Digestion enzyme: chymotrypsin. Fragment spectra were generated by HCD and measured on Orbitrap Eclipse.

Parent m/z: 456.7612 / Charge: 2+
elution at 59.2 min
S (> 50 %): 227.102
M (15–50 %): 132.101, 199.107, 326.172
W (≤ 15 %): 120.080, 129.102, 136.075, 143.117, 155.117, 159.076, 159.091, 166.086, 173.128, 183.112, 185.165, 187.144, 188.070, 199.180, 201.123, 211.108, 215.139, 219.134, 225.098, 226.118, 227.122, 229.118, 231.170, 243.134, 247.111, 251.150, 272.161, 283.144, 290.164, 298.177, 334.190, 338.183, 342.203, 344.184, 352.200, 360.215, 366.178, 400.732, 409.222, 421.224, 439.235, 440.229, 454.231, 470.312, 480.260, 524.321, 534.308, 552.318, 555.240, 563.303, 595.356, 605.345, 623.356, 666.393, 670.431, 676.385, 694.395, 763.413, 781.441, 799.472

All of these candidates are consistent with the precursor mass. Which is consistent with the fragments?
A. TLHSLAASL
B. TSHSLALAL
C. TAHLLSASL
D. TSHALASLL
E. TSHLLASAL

Candidate A. Per candidate, the matched b and y ions number 8 for A, 1 for B, 4 for C, 1 for D and 4 for E.

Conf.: very strong, 99%
Annotation: 132.101 is y1+, 187.144 is a2+, 201.123 is y2-H2O+, 215.139 is b2+, 219.134 is y2+, 272.161 is y3-H2O+, 334.190 is b3-H2O+, 338.183 is internal LHS, 352.200 is b3+, 409.222 is internal HSLA, 421.224 is b4-H2O+, 439.235 is b4+, 524.321 is a5+, 534.308 is b5-H2O+, 552.318 is b5+, 595.356 is a6+, 605.345 is b6-H2O+, 623.356 is b6+, 666.393 is a7+, 676.385 is b7-H2O+, 694.395 is b7+, 763.413 is b8-H2O+